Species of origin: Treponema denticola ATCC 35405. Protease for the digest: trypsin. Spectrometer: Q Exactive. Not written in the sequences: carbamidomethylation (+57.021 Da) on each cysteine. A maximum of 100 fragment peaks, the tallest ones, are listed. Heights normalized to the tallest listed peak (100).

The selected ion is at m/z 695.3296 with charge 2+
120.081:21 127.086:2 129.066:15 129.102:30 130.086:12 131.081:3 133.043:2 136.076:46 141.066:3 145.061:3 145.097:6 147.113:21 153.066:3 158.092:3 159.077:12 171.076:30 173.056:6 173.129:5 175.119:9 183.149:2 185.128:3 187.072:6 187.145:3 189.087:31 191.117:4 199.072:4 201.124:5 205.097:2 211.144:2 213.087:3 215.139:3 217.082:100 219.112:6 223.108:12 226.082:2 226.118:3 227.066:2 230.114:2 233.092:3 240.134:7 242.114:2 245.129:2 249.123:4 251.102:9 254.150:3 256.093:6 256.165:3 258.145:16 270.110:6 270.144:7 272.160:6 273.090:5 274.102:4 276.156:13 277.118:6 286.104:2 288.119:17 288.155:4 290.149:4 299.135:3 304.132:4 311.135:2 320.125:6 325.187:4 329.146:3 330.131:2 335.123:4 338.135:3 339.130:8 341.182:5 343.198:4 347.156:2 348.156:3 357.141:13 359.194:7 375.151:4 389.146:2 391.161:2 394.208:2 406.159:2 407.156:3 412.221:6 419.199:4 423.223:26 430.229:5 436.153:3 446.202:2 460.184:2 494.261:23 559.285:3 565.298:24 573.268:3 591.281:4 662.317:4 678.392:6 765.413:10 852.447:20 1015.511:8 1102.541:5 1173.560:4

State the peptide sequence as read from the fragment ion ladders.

Precursor record: m/z 695.3296 | charge 2+ | neutral mass 1388.645 Da.

Reading the y ions from the C-terminus, with water plus a proton (19.018) as the start:
y1 147.113: +128.095 = K
y2 276.156: +129.043 = E
y3 423.223: +147.067 = F
y4 494.261: +71.038 = A
y5 565.298: +71.037 = A
y7 765.413: +200.115 = a gap that may be L/I + S, or T + V (this step gives no order)
y8 852.447: +87.034 = S
y9 1015.511: +163.064 = Y
y10 1102.541: +87.030 = S
From the final y ion to the full peptide (MH+): 287.11 = a gap that may be T + W (this step gives no order)

Series: b; read from: N-terminus; start: a proton (1.007):
b2 217.082: +216.075 = a gap that may be D + T, or E + S (this step gives no order)
b3 288.119: +71.037 = A
b4 375.151: +87.032 = S

That gives [216.075]ASYS[200.115]AAFEK; these steps do not settle the rest.

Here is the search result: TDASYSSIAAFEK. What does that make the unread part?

The gap of 216.075 is TD, calculated 216.075.
The gap of 200.115 is SI, calculated 200.116.
The whole peptide comes to 1388.646 Da, against 1388.645 measured.

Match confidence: high, 99%
Marked peaks: 217.082 b2 | 136.076 Y immonium | 189.087 a2 | 129.102 y1-H2O | 423.223 y3 | 565.298 y5 | 494.261 y4 | 147.113 y1 | 120.081 F immonium | 852.447 y8 | 288.119 b3 | 258.145 y2-H2O | 276.156 y2 | 357.141 b4-H2O | 130.086 y1-NH3 | 223.108 internal SY-CO | 159.077 internal AS | 765.413 y7 | 251.102 internal SY | 1015.511 y9 | 359.194 internal SSIA | 270.144 internal SSI-H2O | 256.093 internal DAS-H2O | 277.118 internal FE | 219.112 internal AF | 187.072 internal DA | 272.160 internal SIA | 320.125 internal SYS-H2O | 270.110 b3-H2O | 1102.541 y10 | 173.129 internal SI-CO | 201.124 internal SI | 249.123 internal FE-CO | 199.072 b2-H2O | 288.155 internal SSI | 375.151 b4 | 274.102 internal DAS | 290.149 internal AAF | 343.198 internal SIAA | 191.117 internal AF-CO | 185.128 internal IA | 233.092 internal SY-H2O | 338.135 internal SYS | 256.165 internal IAA | 141.066 internal AS-H2O | 131.081 internal AS-CO | 254.150 internal SIA-H2O | 348.156 internal AFE | 347.156 a4